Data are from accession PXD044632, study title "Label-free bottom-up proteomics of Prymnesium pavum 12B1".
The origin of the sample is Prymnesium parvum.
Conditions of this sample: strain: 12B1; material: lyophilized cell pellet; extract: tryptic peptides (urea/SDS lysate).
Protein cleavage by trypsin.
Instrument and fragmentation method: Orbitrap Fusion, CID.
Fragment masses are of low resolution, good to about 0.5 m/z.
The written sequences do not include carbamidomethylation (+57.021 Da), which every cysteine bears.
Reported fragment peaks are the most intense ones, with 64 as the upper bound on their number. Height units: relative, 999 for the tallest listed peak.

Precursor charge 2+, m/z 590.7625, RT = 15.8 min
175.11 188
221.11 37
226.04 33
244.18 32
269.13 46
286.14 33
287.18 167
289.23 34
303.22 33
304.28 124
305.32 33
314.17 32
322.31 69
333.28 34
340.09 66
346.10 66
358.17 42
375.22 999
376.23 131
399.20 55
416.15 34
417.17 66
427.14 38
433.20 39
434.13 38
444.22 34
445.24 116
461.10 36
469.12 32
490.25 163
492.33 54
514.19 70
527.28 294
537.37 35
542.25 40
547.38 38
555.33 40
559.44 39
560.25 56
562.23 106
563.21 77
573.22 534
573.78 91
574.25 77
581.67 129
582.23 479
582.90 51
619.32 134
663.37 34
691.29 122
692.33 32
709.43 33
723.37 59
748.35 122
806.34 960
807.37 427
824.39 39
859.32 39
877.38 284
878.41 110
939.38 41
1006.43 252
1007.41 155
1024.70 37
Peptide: FREEEDAER - 99%
Mods: none | Calculated monoisotopic mass: 1179.5156 Da | Matched intensity: 58% | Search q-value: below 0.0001 | Protein match: Uncharacterized protein (AB1Y20_016725, A0AB34I945) | Protein positions: 116-124
Peaks accounted for:
y1: 175.11
b2-NH3 or y2-NH3: 287.18
y2 or b2: 304.28
y3-NH3: 358.17
y3: 375.22
y3 iso1: 376.23
b3-NH3: 416.15
b3: 433.20
y4: 490.25
b4: 562.23
p-H2O^2+: 581.67
y5: 619.32
a5: 663.37
b5: 691.29
b5 iso1: 692.33
y6: 748.35
b6: 806.34
b6 iso1: 807.37
y7 or b7: 877.38
b8: 1006.43
b8 iso1: 1007.41